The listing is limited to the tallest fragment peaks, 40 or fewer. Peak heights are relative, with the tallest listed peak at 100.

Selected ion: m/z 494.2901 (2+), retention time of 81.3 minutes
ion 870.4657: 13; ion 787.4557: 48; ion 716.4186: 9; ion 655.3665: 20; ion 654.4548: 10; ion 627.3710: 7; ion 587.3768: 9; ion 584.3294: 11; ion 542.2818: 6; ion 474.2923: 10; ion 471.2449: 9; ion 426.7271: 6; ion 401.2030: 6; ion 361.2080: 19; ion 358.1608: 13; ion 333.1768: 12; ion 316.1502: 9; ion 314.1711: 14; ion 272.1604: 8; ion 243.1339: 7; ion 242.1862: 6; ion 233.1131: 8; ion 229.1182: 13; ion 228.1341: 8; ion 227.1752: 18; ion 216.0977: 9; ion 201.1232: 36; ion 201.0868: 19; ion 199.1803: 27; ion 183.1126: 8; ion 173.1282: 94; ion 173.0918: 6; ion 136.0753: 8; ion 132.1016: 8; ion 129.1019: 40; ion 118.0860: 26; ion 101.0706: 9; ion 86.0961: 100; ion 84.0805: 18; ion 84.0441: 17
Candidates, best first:
  SIAELIKDV (99%)
Elemental formula: C44H78N10O15
Intensity explained: 72%
Backbone bonds with an ion: 7 of 8
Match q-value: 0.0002
Precursor neutral mass: 986.566 Da
Residues whose order the peaks leave open: S1-I2
Assigned peaks:
ion 870.4657: 13 unknown; ion 787.4557: 48 y7; ion 716.4186: 9 y6; ion 655.3665: 20 unknown; ion 654.4548: 10 unknown; ion 627.3710: 7 b6; ion 587.3768: 9 y5; ion 584.3294: 11 unknown; ion 542.2818: 6 unknown; ion 474.2923: 10 y4; ion 471.2449: 9 unknown; ion 426.7271: 6 unknown; ion 401.2030: 6 b4; ion 361.2080: 19 y3; ion 358.1608: 13 unknown; ion 333.1768: 12 unknown; ion 316.1502: 9 unknown; ion 314.1711: 14 int. IAE; ion 272.1604: 8 b3; ion 243.1339: 7 int. EL; ion 242.1862: 6 int. IK; ion 233.1131: 8 y2; ion 229.1182: 13 unknown; ion 228.1341: 8 unknown; ion 227.1752: 18 int. LI; ion 216.0977: 9 unknown; ion 201.1232: 36 b2; ion 201.0868: 19 int. AE; ion 199.1803: 27 int. LI-CO; ion 183.1126: 8 b2-H2O; ion 173.1282: 94 a2; ion 173.0918: 6 int. AE-CO; ion 136.0753: 8 unknown; ion 132.1016: 8 unknown; ion 129.1019: 40 unknown; ion 118.0860: 26 y1; ion 101.0706: 9 unknown; ion 86.0961: 100 imm(L/I); ion 84.0805: 18 imm(K-NH3); ion 84.0441: 17 imm(E-H2O)

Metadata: The sample analysed here came from Homo sapiens. The sample: run type: fraction series; strain: SK-N-MC expressing HLA-A*02:01; material: cells; health: Ewing sarcoma; treatment: interferon gamma; dose: 100 IU/mL; time: 24 h; extract: HLA class I peptides (bb7.2 immunoprecipitation); fraction: 1. Digestion protocol: none (no protease). Spectra were acquired by HCD fragmentation; the instrument was Orbitrap Fusion.